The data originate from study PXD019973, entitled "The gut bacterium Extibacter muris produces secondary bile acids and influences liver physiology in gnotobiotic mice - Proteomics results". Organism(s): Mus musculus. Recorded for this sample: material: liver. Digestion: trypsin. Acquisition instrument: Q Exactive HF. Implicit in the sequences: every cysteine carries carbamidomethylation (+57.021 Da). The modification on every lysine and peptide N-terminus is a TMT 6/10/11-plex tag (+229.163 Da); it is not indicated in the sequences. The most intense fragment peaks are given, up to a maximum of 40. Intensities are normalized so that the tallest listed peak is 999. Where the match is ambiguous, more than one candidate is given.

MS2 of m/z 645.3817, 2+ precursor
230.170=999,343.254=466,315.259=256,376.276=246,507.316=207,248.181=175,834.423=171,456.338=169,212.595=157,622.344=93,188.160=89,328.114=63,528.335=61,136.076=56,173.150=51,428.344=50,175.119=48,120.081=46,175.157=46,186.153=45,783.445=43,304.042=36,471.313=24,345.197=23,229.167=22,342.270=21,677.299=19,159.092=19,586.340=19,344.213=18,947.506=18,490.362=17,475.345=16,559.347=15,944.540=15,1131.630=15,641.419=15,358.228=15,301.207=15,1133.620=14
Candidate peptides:
1) LLPDDMK 99%
Elemental formula: C52[13C]8H102N10[15N]2O16S
Bond coverage: 5 of 6
From protein: Long-chain-fatty-acid--CoA ligase 5 (Acsl5, Q8JZR0)
Species: Mus musculus
Observed mass: 1288.749 Da
Residues the ladder does not order: P3-D4
Peak labels: whole tag = 230.170 | b1 = 343.254 | a1 = 315.259 | y1 = 376.276 | y2 = 507.316 | y5 = 834.423 | b2 = 456.338 | y3 = 622.344 | internal PDD = 328.114 | a2 = 428.344 | b5 = 783.445 | y6 = 947.506